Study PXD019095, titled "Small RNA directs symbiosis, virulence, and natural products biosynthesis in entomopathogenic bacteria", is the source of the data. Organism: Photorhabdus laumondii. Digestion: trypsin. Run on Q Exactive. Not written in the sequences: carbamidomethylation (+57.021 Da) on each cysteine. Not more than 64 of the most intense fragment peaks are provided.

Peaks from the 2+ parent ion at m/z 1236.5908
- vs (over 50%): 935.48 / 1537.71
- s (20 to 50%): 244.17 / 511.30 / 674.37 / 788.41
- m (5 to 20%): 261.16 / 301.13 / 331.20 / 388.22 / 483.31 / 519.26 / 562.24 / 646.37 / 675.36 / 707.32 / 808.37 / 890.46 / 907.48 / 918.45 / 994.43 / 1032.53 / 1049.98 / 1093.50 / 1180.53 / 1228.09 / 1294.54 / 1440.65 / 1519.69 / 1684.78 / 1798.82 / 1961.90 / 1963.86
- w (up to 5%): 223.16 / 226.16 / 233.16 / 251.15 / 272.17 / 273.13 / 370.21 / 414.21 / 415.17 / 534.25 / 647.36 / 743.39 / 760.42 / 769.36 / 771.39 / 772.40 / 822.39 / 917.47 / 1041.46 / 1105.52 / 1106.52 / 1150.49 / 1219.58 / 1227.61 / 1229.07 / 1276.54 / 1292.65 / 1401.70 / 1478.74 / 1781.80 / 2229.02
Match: FLLHYNFPPYSVGETGMMGSPK
Assignment confidence: very strong
Modified residues: none
Chemical formula: C115H166N26O31S2
Calculated mass: 2471.1654 Da
Precursor error: +0.7 ppm
Intensity explained: 90%
Cleavages seen: 16 of 21
Protein match: Polyribonucleotide nucleotidyltransferase (pnp, Q7MYZ0)
Residues: 376-397
Taxon: Photorhabdus laumondii
Neutral mass: 2471.167 Da
Order not fixed by the main ion series: F1-L2, P9-Y10, G13-E14, G16-M17, P21-K22
Marked peaks: y15 1537.71, b7 935.48, b4 511.30, b6 788.41, y2 244.17, b5 674.37, a7 907.48, y10 994.43, y17 1798.82, y16 1684.78, y14 1440.65, a4 483.31, y18 1961.90, a5 646.37, y12 1180.53, y19^2+ 1049.98, precursor-NH3^2+ 1228.09, y8 808.37, y15-H2O 1519.69, HYNF internal 562.24, y5 519.26, HY internal 301.13, b5 iso1 675.36, b7-NH3 918.45, y7 707.32, y4 388.22, b2 261.16, y11 1093.50, b8 1032.53, y3 331.20, LH-CO internal 223.16, HYN internal 415.17, y2-H2O 226.16, LH internal 251.15, a6 760.42, b6-NH3 771.39, y4-H2O 370.21, y20^2+ 1106.52, y15^2+ 769.36, a2 233.16, y19-NH3^2+ 1041.46, HY-CO internal 273.13, b10 1292.65, b20 2229.02, y17-NH3 1781.80, b12 1478.74, LHY internal 414.21, b7-H2O 917.47